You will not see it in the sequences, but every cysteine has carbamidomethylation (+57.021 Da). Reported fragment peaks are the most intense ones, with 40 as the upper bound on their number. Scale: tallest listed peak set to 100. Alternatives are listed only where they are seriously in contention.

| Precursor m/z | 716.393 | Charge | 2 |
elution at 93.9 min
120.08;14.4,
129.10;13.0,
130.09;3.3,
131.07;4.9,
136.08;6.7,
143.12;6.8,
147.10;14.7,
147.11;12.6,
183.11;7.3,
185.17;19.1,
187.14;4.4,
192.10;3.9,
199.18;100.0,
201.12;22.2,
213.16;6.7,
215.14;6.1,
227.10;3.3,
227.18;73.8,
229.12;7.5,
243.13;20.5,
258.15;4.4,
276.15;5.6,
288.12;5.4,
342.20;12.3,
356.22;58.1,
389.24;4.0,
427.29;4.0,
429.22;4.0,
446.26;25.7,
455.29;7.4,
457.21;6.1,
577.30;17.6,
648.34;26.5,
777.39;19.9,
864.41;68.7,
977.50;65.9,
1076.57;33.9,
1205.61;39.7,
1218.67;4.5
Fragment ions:
147.11 y1
276.15 y2
389.24 y3
446.26 y4
577.30 y5
648.34 y6
777.39 y7
864.41 y8
977.50 y9
1076.57 y10
1205.61 y11
227.18 b2
356.22 b3
455.29 b4
129.10 y1-H2O
130.09 y1-NH3
258.15 y2-H2O
199.18 a2
427.29 a4
183.11 internal LS-H2O
185.17 internal VL-CO
201.12 internal LS
213.16 internal VL
215.14 internal LE-CO
229.12 internal EV
243.13 internal LE
288.12 internal SEA
342.20 internal LEV
Top hit: LLEVLSEAMGLEK
Certainty: high
Formula: C63H110N14O21S | Calculated monoisotopic mass: 1430.7691 Da | Share of listed intensity explained: 90% | Protein: Flavanone 3-dioxygenase (F3H, A0A3Q7F6V7) | Order not shown by the fragments: none

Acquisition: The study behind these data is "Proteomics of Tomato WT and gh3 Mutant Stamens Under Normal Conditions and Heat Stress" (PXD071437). The biological material was derived from Solanum lycopersicum. Stamens ground, lysed in SDT buffer, FASP tryptic digestion, nano-UPLC coupled to Q Exactive Plus orbitrap mass spectrometer. Sample conditions: strain: Micro-Tom; material: stamens from 10 mm floral buds. The enzyme used for digestion was trypsin.